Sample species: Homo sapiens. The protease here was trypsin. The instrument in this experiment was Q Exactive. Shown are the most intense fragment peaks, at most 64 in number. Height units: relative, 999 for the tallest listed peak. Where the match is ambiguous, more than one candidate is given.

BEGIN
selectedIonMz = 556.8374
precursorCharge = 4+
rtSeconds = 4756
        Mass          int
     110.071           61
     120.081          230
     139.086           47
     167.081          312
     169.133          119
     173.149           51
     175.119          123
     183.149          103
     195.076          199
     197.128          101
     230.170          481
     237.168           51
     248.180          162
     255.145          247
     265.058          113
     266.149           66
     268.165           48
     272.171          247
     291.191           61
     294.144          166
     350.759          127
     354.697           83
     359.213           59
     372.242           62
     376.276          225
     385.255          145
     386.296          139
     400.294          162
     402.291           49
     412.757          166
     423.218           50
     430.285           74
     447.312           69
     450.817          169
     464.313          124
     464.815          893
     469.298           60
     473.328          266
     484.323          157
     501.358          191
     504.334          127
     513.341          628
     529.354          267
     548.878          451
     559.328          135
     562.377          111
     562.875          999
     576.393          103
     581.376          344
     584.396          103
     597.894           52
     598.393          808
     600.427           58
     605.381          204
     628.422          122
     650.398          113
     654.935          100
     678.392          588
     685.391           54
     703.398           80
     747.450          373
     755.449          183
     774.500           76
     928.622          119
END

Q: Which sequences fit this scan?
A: [TMT6plex]-IK[TMT6plex]VEPVALAPS[Phospho]PVIPR
ID confidence: near certain

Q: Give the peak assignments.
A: internal PV-CO = 169.133, y1 = 175.119, internal PV = 197.128, intact tag = 230.170, y2-NH3 = 255.145, internal PS[Phospho] = 265.058, internal PVA = 268.165, y2 = 272.171, y5++ = 291.191, b2++ = 350.759, y3 = 385.255, b3++ = 400.294, y7++ = 423.218, b4++ = 464.815, y4 = 484.323, b5-H2O++ = 504.334, b5++ = 513.341, b6++ = 562.875, y5 = 581.376, b7++ = 598.393, y6-H3PO4 = 650.398, b8++ = 654.935, y7-H3PO4 = 747.450, b4 = 928.622

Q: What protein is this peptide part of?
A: Transcription initiation factor TFIID subunit 3 (TAF3, Q5VWG9), residues 745 to 760.

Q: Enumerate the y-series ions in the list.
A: y1, y2, y3, y4, y5 and y7.

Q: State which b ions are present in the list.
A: b2, b3, b4, b5, b6, b7 and b8.